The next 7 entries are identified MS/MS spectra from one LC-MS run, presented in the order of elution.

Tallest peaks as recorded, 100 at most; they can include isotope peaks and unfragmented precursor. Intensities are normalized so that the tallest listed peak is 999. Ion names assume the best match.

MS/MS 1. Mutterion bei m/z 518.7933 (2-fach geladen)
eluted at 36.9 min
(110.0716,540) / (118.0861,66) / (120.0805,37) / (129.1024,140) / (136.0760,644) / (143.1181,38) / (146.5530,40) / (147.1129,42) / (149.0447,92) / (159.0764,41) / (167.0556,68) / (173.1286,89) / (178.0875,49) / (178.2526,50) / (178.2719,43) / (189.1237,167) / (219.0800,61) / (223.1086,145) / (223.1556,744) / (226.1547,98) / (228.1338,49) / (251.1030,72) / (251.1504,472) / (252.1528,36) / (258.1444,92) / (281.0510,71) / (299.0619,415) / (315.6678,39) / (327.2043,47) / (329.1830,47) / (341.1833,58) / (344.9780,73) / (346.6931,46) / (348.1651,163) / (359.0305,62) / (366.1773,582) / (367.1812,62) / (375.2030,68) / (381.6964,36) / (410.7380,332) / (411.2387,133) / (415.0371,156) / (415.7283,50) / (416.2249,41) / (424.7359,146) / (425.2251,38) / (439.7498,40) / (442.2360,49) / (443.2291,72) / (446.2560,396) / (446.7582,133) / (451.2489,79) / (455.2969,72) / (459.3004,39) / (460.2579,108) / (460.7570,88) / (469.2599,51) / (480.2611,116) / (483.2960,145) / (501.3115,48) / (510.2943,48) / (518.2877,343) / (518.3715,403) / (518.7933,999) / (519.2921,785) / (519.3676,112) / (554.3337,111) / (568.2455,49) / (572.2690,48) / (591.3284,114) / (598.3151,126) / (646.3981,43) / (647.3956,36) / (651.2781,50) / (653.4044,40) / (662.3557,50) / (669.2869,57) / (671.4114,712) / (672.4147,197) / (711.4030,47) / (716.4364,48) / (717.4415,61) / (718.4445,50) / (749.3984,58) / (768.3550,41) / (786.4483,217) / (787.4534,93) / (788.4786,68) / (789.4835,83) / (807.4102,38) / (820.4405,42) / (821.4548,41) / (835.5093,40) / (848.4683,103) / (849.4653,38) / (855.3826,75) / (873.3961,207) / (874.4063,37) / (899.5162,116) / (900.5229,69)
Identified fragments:
m/z 518.7933: parent²⁺
m/z 519.2921: parent²⁺ 13C
m/z 223.1556: a2
m/z 671.4114: y7
m/z 366.1773: b3
m/z 110.0716: H immonium
m/z 251.1504: b2
m/z 446.2560: y5
m/z 786.4483: y8
m/z 672.4147: y7 13C
m/z 189.1237: y2
m/z 348.1651: b3-H2O
m/z 424.7359: b8²⁺
m/z 483.2960: int PKTGV
m/z 899.5162: y9
m/z 591.3284: b5
m/z 554.3337: int PKTGVA
m/z 460.2579: b9²⁺
m/z 848.4683: b8
m/z 226.1547: int PK
m/z 787.4534: y8 13C
m/z 258.1444: int TGV
m/z 460.7570: b9²⁺ 13C
m/z 451.2489: b9-H2O²⁺
m/z 900.5229: y9 13C
m/z 375.2030: b7²⁺
m/z 118.0861: y1
m/z 367.1812: b3 13C
m/z 341.1833: int DPK
m/z 749.3984: b7
m/z 415.7283: b8-H2O²⁺
m/z 228.1338: int GVA
m/z 327.2043: y7-H2O²⁺
m/z 329.1830: int TGVA
m/z 346.6931: b6²⁺
m/z 159.0764: int TG
m/z 416.2249: b8-NH3²⁺
m/z 653.4044: y7-H2O
m/z 849.4653: b8 13C
m/z 252.1528: b2 13C
Possible sequences:
#1 HIDPKTGVAV (confidence 0.99)
Formula: C46H77N13O14
Precursor error: +0.7 ppm
Matched intensity: 58%
From protein: Nuclear pore membrane glycoprotein 210 (NUP210, Q8TEM1)
Organism: Homo sapiens

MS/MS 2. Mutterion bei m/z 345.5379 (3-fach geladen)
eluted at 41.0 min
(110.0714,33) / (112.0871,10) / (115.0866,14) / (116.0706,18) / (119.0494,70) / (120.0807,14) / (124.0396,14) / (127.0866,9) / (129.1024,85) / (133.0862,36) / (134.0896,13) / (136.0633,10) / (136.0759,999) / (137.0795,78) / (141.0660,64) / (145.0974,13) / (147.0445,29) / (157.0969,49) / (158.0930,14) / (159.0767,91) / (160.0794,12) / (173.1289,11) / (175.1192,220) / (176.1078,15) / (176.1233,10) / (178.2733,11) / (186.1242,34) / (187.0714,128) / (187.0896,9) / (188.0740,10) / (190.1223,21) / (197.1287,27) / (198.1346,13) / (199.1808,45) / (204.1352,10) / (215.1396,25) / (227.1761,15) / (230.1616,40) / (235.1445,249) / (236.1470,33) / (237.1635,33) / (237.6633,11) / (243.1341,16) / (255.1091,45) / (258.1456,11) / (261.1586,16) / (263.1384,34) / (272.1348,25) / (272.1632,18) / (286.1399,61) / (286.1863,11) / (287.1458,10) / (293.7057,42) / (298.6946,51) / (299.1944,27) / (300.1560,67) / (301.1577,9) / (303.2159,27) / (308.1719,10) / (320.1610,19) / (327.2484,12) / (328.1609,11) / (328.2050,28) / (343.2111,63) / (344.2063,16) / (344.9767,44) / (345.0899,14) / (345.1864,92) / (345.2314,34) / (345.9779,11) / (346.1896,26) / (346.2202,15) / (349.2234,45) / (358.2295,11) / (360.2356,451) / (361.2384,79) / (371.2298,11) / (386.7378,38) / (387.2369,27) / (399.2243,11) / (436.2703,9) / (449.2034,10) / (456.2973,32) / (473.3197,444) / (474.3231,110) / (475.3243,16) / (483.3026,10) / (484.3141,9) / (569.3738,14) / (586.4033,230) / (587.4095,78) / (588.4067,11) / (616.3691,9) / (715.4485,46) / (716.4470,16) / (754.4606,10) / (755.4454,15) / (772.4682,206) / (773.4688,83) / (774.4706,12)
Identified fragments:
m/z 136.0759: Y immonium
m/z 360.2356: y3
m/z 473.3197: y4
m/z 235.1445: a2
m/z 586.4033: y5
m/z 175.1192: y1
m/z 772.4682: y7
m/z 187.0714: int GE
m/z 474.3231: y4 13C
m/z 159.0767: int GE-CO
m/z 129.1024: int VG-CO
m/z 773.4688: y7 13C
m/z 361.2384: y3 13C
m/z 587.4095: y5 13C
m/z 137.0795: Y immonium 13C
m/z 300.1560: int GEI
m/z 343.2111: y3-NH3
m/z 286.1399: int VGE
m/z 157.0969: int VG
m/z 715.4485: y6
m/z 199.1808: int II-CO
m/z 349.2234: y6-H2O²⁺
m/z 293.7057: y5²⁺
m/z 386.7378: y7²⁺
m/z 186.1242: int GK
m/z 263.1384: b2
m/z 237.1635: y4²⁺
m/z 236.1470: a2 13C
m/z 456.2973: y4-NH3
m/z 387.2369: y7²⁺ 13C
m/z 303.2159: y2
m/z 215.1396: int EI-CO
m/z 320.1610: b3
m/z 475.3243: y4 13C2
m/z 243.1341: int EI
m/z 716.4470: y6 13C
m/z 755.4454: y7-NH3
m/z 227.1761: int II
m/z 569.3738: y5-NH3
m/z 158.0930: y1-NH3
m/z 774.4706: y7 13C2
m/z 160.0794: int GE-CO 13C
m/z 286.1863: y2-NH3
m/z 358.2295: y6²⁺
m/z 237.6633: y4²⁺ 13C
m/z 399.2243: int VGEI
m/z 112.0871: R-NH3 immonium
m/z 287.1458: int VGE 13C
m/z 754.4606: y7-H2O
m/z 188.0740: int GE 13C
m/z 449.2034: b4
m/z 176.1233: y1 13C
m/z 301.1577: int GEI 13C
m/z 436.2703: y8²⁺
Possible sequences:
#1 YVGEIIGKR (confidence 0.99)
Formula: C47H79N13O13
Precursor error: -0.2 ppm
Matched intensity: 81%
From protein: ATP synthase F(0) complex subunit g, mitochondrial (ATP5MG, O75964)
Organism: Homo sapiens

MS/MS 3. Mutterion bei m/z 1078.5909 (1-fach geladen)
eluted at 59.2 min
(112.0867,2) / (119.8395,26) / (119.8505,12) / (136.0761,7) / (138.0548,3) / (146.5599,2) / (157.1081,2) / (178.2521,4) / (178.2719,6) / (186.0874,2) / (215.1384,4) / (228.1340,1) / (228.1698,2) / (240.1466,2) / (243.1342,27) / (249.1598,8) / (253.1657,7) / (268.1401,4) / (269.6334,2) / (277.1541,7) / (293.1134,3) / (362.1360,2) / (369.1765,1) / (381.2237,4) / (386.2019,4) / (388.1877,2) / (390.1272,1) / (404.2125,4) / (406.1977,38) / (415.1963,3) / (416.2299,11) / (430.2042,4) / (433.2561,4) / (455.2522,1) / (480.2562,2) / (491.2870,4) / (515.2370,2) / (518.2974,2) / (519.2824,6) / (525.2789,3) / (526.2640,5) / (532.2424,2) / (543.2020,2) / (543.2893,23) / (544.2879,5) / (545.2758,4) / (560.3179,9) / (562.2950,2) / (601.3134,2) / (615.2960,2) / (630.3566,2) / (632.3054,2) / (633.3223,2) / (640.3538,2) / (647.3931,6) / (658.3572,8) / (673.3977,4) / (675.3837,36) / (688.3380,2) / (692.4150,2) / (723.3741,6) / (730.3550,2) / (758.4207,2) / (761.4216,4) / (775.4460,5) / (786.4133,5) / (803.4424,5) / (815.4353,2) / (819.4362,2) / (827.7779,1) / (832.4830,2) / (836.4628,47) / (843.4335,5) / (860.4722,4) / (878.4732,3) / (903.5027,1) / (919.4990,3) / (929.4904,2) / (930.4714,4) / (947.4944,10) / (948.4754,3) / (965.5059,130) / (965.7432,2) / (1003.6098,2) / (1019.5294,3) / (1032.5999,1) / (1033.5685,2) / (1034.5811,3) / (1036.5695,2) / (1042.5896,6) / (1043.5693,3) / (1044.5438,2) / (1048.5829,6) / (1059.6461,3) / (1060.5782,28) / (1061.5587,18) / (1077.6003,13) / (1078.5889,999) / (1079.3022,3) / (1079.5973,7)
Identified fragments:
m/z 1078.5889: parent
m/z 965.5059: y8
m/z 836.4628: y7
m/z 406.1977: b3
m/z 675.3837: b5
m/z 1060.5782: parent-H2O
m/z 243.1342: b2
m/z 543.2893: y5-NH3
m/z 1061.5587: parent-NH3
m/z 947.4944: b8
m/z 560.3179: y5
m/z 249.1598: int YI-CO
m/z 658.3572: b5-NH3
m/z 277.1541: int YI
m/z 136.0761: Y immonium
m/z 1079.5973: parent 13C
m/z 519.2824: b4
m/z 775.4460: a6
m/z 803.4424: b6
m/z 843.4335: b7-NH3
m/z 544.2879: y5-NH3 13C
m/z 786.4133: b6-NH3
m/z 491.2870: a4
m/z 215.1384: a2
m/z 386.2019: y4-H2O
m/z 404.2125: y4
m/z 433.2561: int YIR
m/z 673.3977: y6
m/z 930.4714: b8-NH3
m/z 948.4754: y8-NH3
m/z 919.4990: a8
m/z 293.1134: int EY
m/z 112.0867: R-NH3 immonium
m/z 929.4904: b8-H2O
m/z 562.2950: int EYIR
m/z 819.4362: y7-NH3
m/z 186.0874: int QG
Possible sequences:
#1 IEYIRQGSL (confidence 0.99)
Formula: C48H79N13O15
Precursor error: +1.6 ppm
Matched intensity: 87%
From protein: Ankyrin repeat domain-containing protein 27 (ANKRD27, Q96NW4)
Organism: Homo sapiens

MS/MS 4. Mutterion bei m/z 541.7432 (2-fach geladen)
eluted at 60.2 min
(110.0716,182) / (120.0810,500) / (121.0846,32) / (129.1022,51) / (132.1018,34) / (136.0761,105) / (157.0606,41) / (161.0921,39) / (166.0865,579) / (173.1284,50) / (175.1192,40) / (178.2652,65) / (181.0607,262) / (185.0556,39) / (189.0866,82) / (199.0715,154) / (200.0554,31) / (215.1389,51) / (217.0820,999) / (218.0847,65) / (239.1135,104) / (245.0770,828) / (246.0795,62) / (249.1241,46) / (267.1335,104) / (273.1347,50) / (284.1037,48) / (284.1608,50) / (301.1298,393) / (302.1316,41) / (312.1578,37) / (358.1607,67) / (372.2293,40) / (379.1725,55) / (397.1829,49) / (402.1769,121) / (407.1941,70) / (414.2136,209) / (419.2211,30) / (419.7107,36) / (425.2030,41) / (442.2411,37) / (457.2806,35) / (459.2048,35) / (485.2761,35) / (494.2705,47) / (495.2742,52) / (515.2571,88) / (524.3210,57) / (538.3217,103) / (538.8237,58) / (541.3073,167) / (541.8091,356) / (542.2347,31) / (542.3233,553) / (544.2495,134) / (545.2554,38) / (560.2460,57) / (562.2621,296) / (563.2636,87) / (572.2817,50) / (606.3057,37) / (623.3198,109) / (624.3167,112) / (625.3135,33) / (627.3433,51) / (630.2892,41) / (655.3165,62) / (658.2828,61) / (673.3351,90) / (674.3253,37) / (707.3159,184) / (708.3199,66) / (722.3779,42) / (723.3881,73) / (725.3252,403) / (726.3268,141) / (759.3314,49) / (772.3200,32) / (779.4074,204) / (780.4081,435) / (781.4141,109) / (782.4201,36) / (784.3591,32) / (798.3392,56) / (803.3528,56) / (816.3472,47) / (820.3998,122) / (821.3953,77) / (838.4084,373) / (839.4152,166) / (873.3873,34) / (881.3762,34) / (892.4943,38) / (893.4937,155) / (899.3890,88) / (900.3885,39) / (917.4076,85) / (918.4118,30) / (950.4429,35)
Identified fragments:
m/z 217.0820: a2
m/z 245.0770: b2
m/z 166.0865: y1
m/z 120.0810: F immonium
m/z 725.3252: y6
m/z 301.1298: int YH
m/z 838.4084: y7
m/z 562.2621: y5
m/z 414.2136: int IYH
m/z 707.3159: y6-H2O
m/z 110.0716: H immonium
m/z 839.4152: y7 13C
m/z 726.3268: y6 13C
m/z 544.2495: y5-H2O
m/z 820.3998: y7-H2O
m/z 402.1769: int YHT
m/z 136.0761: Y immonium
m/z 239.1135: int HT
m/z 267.1335: y2
m/z 899.3890: b8-H2O
m/z 563.2636: y5 13C
m/z 917.4076: b8
m/z 407.1941: y4-H2O
m/z 358.1607: b3
m/z 708.3199: y6-H2O 13C
m/z 218.0847: a2 13C
m/z 246.0795: b2 13C
m/z 658.2828: b5
m/z 798.3392: b7-H2O
m/z 273.1347: int YH-CO
m/z 759.3314: b6
m/z 397.1829: int HTGT
m/z 816.3472: b7
m/z 249.1241: y2-H2O
m/z 630.2892: a5
m/z 302.1316: int YH 13C
m/z 425.2030: y4
m/z 900.3885: b8-H2O 13C
m/z 545.2554: y5-H2O 13C
m/z 419.7107: y7²⁺
m/z 459.2048: b8²⁺
m/z 121.0846: F immonium 13C
m/z 918.4118: b8 13C
Possible sequences:
#1 DEIYHTGTF (confidence 0.99)
Formula: C49H67N11O17
Precursor error: +0.2 ppm
Matched intensity: 60%
From protein: Lon protease homolog, mitochondrial (LONP1, P36776)
Organism: Homo sapiens

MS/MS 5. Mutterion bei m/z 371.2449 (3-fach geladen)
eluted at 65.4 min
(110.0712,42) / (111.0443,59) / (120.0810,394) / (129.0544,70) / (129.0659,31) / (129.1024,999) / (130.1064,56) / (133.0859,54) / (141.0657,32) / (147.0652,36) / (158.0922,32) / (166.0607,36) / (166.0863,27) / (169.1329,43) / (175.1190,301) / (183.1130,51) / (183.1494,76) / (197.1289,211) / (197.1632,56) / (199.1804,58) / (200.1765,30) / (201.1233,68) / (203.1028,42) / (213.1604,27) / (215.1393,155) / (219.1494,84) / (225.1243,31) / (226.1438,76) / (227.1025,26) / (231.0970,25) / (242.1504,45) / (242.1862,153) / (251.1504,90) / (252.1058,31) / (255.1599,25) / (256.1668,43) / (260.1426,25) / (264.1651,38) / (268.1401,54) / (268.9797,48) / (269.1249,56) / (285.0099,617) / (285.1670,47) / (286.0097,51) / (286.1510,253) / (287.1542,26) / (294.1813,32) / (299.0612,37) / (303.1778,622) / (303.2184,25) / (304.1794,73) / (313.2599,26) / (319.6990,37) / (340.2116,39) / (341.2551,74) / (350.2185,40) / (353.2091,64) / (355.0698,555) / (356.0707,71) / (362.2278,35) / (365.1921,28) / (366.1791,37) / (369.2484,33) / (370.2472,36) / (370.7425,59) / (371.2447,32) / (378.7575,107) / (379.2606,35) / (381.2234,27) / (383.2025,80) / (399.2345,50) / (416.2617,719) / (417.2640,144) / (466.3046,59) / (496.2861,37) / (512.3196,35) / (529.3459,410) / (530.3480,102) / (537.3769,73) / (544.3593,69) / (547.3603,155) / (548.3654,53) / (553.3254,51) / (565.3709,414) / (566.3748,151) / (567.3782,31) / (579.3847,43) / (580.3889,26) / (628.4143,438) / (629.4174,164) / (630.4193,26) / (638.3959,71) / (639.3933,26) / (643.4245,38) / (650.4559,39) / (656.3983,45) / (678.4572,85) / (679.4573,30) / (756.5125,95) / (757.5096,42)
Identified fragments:
m/z 416.2617: y3
m/z 303.1778: y2
m/z 628.4143: y5
m/z 565.3709: b5-H2O
m/z 529.3459: y4
m/z 175.1190: y1
m/z 286.1510: y2-NH3
m/z 629.4174: y5 13C
m/z 215.1393: a2
m/z 566.3748: b5-H2O 13C
m/z 417.2640: y3 13C
m/z 378.7575: y6²⁺
m/z 530.3480: y4 13C
m/z 756.5125: y6
m/z 678.4572: b6-H2O
m/z 341.2551: int IKV
m/z 304.1794: y2 13C
m/z 466.3046: b4-H2O
m/z 399.2345: y3-NH3
m/z 285.1670: y2-H2O
m/z 757.5096: y6 13C
m/z 379.2606: y6²⁺ 13C
m/z 512.3196: y4-NH3
m/z 371.2447: parent³⁺
m/z 158.0922: y1-NH3
m/z 225.1243: b2-H2O
m/z 567.3782: b5-H2O 13C2
m/z 679.4573: b6-H2O 13C
m/z 630.4193: y5 13C2
m/z 287.1542: y2-NH3 13C
Possible sequences:
#1 ELIKVLIQR (confidence 0.99)
Formula: C51H94N14O13
Precursor error: +0.4 ppm
Matched intensity: 44%
From protein: DNA topoisomerase 2-alpha (TOP2A, P11388)
Organism: Homo sapiens

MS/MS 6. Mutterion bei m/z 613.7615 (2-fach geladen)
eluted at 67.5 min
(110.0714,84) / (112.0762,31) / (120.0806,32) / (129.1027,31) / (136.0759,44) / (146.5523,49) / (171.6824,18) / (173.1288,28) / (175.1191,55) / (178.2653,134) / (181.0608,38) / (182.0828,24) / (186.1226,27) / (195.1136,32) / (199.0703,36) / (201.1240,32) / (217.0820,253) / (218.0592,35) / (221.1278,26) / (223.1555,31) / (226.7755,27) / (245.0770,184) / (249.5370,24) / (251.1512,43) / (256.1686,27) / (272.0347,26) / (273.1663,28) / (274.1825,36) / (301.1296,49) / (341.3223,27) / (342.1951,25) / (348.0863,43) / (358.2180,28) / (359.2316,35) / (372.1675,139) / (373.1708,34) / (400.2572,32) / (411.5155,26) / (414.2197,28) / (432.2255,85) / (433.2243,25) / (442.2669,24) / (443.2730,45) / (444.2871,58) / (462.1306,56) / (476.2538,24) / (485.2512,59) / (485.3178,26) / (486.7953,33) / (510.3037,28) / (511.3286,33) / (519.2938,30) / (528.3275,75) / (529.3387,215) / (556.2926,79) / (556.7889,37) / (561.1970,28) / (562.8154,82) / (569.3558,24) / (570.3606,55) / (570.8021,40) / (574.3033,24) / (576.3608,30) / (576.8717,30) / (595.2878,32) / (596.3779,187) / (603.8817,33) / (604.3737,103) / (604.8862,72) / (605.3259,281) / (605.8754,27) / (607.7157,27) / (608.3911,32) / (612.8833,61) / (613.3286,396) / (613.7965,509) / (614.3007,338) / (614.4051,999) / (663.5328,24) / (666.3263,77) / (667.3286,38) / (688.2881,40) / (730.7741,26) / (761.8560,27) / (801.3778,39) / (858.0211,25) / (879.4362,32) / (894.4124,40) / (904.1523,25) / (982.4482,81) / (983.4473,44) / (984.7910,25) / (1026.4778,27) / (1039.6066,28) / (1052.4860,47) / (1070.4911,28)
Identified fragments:
m/z 217.0820: a2
m/z 245.0770: b2
m/z 372.1675: int AYH
m/z 432.2255: y3
m/z 110.0714: H immonium
m/z 982.4482: y8
m/z 666.3263: y5
m/z 485.2512: int AYHI
m/z 462.1306: b4
m/z 136.0759: Y immonium
m/z 983.4473: y8 13C
m/z 348.0863: b3
m/z 667.3286: y5 13C
m/z 373.1708: int AYH 13C
m/z 879.4362: y7
m/z 595.2878: y4
m/z 561.1970: b5
m/z 182.0828: y1
Possible sequences:
#1 DECNVAYHIY (confidence 0.99)
Formula: C54H75N13O18S
Precursor error: +0.9 ppm
Matched intensity: 19%
From protein: E3 ubiquitin-protein ligase UHRF2 (UHRF2, Q96PU4)
Organism: Homo sapiens

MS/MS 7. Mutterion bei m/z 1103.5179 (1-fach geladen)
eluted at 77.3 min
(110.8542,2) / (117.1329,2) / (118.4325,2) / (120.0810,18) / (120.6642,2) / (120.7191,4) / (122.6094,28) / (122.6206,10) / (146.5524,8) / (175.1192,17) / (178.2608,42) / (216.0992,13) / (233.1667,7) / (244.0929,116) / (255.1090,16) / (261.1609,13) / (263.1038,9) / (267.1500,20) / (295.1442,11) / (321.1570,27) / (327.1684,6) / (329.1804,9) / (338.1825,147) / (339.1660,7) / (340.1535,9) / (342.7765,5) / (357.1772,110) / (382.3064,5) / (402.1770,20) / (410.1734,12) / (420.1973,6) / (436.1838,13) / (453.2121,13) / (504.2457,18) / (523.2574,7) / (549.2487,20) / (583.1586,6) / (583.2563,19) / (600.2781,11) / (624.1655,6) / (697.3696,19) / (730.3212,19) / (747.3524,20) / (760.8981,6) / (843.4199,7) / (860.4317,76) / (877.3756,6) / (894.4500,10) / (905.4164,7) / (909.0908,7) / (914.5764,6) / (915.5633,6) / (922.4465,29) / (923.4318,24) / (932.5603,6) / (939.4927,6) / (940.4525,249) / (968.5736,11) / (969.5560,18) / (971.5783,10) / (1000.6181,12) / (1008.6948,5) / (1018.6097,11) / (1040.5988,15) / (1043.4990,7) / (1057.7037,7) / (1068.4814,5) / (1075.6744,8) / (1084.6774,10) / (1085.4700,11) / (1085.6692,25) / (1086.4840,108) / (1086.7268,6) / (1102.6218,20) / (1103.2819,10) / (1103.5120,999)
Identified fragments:
m/z 1103.5120: parent
m/z 338.1825: y2
m/z 244.0929: b2
m/z 357.1772: b3
m/z 1086.4840: parent-NH3
m/z 860.4317: y6
m/z 922.4465: b7
m/z 747.3524: y5
m/z 267.1500: int FF-CO
m/z 730.3212: y5-NH3
m/z 583.2563: y4-NH3
m/z 120.0810: F immonium
m/z 504.2457: b4
m/z 261.1609: int IF
m/z 216.0992: a2
m/z 453.2121: y3
m/z 410.1734: int FFD
m/z 295.1442: int FF
m/z 600.2781: y4
m/z 894.4500: a7
m/z 263.1038: int FD
m/z 329.1804: a3
m/z 905.4164: b7-NH3
m/z 523.2574: int IFFD
m/z 233.1667: int IF-CO
Possible sequences:
#1 NEIFFDRY (confidence 0.99)
Formula: C52H70N12O15
Precursor error: +2.1 ppm
Matched intensity: 70%
From protein: DNA replication licensing factor MCM4 (MCM4, P33991)
Organism: Homo sapiens

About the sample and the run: Source species: Homo sapiens. The study profiles HLA class I and class II (HLA-DR) ligandomes of primary acute myeloid leukemia tumor samples and two AML cell lines to look for endogenous neoantigens from recurrent shared mutations such as NPM1. Thirteen patient PBMC samples were each measured three times with complementary acquisition methods on an Orbitrap Elite, and the cell lines were measured on a Fusion Lumos. Conditions of this sample: clinical group: acute myeloid leukemia; extract: HLA-bound peptides (immunoprecipitation). Enzyme field: none; sample not digested. The fragments were produced by HCD.